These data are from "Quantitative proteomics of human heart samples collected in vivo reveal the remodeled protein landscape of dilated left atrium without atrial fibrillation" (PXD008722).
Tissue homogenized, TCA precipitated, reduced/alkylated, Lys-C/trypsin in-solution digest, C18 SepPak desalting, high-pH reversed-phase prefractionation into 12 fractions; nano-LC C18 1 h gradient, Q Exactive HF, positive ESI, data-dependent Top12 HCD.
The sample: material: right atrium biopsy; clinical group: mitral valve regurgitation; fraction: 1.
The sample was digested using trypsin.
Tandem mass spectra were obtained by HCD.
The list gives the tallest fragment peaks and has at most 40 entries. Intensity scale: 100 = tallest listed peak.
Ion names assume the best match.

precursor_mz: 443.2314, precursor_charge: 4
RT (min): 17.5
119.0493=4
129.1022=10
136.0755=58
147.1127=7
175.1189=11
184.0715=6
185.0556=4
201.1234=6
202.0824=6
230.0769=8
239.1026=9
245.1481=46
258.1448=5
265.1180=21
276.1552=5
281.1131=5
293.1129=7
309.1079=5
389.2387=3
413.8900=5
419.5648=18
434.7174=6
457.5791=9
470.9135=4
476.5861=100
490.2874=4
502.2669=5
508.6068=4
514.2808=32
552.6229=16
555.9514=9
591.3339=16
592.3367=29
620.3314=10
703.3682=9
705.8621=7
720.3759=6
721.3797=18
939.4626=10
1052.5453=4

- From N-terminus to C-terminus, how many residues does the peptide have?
  The peptide is 16 residues long.

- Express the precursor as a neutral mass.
  It comes to 1768.896 Da, via (m/z − 1.00728) × 4.

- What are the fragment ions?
  y1 +R: 175.1189
y4(2+) +GTR: 245.1481
y9(2+): 502.2669
y11(3+) +PR: 419.5648
y12(3+) +N: 457.5791
y13(3+) +G: 476.5861
y14(3+) +L: 514.2808
y15(3+) +D: 552.6229
b2 +ND: 230.0769
y11-17(2+): 620.3314
y13-17(2+): 705.8621
a2: 202.0824

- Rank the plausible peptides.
  NDLGNPRGTLQDGTRR (confidence 99%)

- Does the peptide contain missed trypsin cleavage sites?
  2, namely after R7 and R15.

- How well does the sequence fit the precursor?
  The m/z should be 443.2305 in theory, so the error is +2.1 ppm.

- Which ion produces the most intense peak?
  Assignment for m/z 476.5861: y13(3+), i.e. the last 13 residues (GNPRGTLQDGTRR), charge 3+.